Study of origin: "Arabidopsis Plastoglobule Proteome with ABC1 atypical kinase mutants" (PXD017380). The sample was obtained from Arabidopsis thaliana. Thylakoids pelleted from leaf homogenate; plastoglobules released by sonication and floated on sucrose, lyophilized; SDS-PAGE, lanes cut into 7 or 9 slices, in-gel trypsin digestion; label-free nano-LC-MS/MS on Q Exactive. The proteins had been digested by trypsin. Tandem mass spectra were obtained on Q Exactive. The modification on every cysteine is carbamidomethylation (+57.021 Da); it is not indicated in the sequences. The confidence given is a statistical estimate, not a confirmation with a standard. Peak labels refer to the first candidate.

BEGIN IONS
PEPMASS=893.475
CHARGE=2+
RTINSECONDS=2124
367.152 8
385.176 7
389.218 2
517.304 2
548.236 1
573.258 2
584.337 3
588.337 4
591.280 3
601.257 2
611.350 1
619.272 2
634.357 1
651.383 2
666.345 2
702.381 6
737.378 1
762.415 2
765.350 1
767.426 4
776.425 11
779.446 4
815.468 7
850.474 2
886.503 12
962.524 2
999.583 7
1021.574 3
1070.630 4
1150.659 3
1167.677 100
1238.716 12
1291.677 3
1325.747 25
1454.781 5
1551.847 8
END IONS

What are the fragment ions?
517.304 (y4) | 588.337 (y5 +A) | 702.381 (y6 +N) | 815.468 (y7 +L) | 886.503 (y8 +A) | 999.583 (y9 +L) | 1070.630 (y10 +A) | 1167.677 (y11 +P) | 584.337 (y11++) | 1238.716 (y12 +A) | 1325.747 (y13 +S) | 1454.781 (y14 +E) | 1551.847 (y15 +P) | 776.425 (y15++) | 548.236 (b5) | 619.272 (b6 +A) | 1150.659 (y11-NH3) | 611.350 (y12-NH3++) | 767.426 (y15-H2O++) | 601.257 (b6-H2O) | 591.280 (a6) | 385.176 (internal APES)

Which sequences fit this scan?
YAPESAPALALNAQIEK, 0.99

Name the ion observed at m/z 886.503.
m/z 886.503 is y8: the last 8 residues (ALNAQIEK), charge 1+.

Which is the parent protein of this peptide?
Photosystem I reaction center subunit III, chloroplastic (PSAF, Q9SHE8), residues 99 to 115 (not unique: other genes encoding it, 1).